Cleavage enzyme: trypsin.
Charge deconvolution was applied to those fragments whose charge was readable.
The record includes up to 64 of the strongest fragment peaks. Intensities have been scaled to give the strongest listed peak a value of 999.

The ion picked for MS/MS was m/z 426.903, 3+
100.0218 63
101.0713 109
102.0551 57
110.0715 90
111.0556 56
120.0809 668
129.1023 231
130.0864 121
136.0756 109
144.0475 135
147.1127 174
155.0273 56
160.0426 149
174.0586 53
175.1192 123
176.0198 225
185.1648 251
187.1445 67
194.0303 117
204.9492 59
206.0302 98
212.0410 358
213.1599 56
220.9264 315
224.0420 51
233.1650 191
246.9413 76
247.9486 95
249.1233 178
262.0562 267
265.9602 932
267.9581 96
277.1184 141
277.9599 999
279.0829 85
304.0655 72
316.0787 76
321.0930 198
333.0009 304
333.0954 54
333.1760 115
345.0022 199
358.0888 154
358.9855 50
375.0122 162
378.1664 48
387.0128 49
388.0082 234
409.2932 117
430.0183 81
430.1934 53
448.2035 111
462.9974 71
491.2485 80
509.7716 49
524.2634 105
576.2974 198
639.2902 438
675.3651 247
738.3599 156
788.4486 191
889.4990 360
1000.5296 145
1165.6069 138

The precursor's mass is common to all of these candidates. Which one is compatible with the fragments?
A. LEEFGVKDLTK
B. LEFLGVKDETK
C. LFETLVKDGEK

(C)
Matched b and y ion counts: 2 for A, 3 for B and 10 for C.

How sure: almost certain
What each peak is: 102.06 (immonium E), 120.08 (immonium F), 129.10 (y1-H2O), 130.09 (y1-NH3), 147.11 (y1), 233.17 (a2), 333.18 (y3), 378.17 (internal FET), 430.19 (y4-H2O), 448.20 (y4), 491.25 (b4), 509.77 (y9++), 576.30 (y5), 675.37 (y6), 788.45 (y7), 889.50 (y8), 1000.53 (y9-H2O), 1165.61 (y10)